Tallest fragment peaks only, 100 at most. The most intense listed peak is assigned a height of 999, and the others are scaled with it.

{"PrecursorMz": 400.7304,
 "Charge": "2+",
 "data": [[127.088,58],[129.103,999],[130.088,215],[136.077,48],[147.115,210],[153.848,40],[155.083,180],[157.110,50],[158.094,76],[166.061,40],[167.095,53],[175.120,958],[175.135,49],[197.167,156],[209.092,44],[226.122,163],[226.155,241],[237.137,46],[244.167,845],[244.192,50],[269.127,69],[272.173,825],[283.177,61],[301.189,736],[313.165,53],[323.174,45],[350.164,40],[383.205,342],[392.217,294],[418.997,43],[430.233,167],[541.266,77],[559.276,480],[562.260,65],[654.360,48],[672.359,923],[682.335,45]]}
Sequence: KLEEGPK (99%)
PTMs: none; Chemical formula: C35H61N9O12; Calculated mass: 799.4440 Da; Explained intensity: 62%; Bond coverage: 6 of 6; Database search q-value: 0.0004; Stretches of unproven order: none
Fragment ions: 127.088: GP-CO internal | 129.103: y1-H2O | 130.088: y1-NH3 | 147.115: y1 | 155.083: GP internal | 226.155: y2-H2O | 244.167: y2 | 283.177: y3-H2O | 301.189: y3 | 392.217: parent-NH3 2+ | 430.233: y4 | 541.266: y5-H2O | 559.276: y5 | 672.359: y6

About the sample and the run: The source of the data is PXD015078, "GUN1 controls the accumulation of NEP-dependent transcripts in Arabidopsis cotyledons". Sample: Arabidopsis thaliana. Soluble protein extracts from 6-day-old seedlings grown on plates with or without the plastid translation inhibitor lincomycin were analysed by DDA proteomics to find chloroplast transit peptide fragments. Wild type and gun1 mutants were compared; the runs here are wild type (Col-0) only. The digestion used trypsin. The mass spectrometer was Q Exactive.